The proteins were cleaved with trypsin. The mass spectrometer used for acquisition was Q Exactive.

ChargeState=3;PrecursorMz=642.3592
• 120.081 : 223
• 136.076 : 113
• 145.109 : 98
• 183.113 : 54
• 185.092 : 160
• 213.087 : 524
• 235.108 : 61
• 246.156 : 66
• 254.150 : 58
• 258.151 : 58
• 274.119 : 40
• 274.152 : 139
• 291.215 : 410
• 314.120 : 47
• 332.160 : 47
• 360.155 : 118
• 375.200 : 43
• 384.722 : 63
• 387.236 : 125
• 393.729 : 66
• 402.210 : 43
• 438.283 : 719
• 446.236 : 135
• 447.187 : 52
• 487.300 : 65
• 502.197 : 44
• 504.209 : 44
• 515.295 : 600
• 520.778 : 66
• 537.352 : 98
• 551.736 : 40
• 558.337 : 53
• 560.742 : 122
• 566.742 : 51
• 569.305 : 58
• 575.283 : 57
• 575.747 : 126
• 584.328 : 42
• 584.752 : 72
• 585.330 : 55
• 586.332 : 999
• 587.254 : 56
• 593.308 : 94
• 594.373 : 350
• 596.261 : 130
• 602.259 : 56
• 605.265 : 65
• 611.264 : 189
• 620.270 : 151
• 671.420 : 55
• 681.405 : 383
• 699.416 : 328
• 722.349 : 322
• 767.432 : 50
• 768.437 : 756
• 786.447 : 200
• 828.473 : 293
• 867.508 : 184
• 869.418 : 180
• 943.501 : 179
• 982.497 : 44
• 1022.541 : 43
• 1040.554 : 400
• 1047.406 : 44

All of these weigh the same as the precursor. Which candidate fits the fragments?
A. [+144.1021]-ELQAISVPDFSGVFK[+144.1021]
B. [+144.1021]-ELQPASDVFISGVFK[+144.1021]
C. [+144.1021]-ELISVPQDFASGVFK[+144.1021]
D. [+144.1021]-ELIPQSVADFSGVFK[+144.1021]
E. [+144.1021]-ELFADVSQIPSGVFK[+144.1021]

[+144.1021]-ELQAISVPDFSGVFK[+144.1021] (A).

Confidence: 99%
Peak assignments: 291.215 = y1 | 438.283 = y2 | 537.352 = y3 | 594.373 = y4 | 681.405 = y5 | 828.473 = y6 | 943.501 = y7 | 1040.554 = y8 | 520.778 = y8++ | 274.152 = b1 | 387.236 = b2 | 515.295 = b3 | 586.332 = b4 | 699.416 = b5 | 786.447 = b6 | 1022.541 = y8-H2O | 569.305 = b4-NH3 | 768.437 = b6-H2O | 867.508 = b7-H2O | 246.156 = a1 | 487.300 = a3 | 558.337 = a4 | 671.420 = a5 | 185.092 = internal PD-CO | 213.087 = internal PD | 235.108 = internal FS | 360.155 = internal PDF | 447.187 = internal PDFS | 504.209 = internal PDFSG | 120.081 = F immonium | 145.109 = tag ion